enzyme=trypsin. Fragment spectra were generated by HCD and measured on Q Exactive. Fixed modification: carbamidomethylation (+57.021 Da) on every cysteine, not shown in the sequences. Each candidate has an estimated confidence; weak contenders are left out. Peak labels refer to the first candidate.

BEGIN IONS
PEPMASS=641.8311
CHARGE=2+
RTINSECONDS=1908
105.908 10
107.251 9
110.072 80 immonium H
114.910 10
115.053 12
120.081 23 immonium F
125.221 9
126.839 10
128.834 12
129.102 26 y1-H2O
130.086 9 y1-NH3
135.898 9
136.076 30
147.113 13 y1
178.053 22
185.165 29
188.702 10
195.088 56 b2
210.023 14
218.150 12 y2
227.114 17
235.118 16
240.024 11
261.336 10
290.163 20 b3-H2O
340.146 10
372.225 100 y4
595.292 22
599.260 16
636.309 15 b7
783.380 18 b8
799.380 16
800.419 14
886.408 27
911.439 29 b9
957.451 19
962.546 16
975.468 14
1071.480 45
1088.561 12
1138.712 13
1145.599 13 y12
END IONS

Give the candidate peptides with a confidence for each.
* HGIEGAAFQPGAK: confident

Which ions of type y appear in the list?
y1, y2, y4 and y12.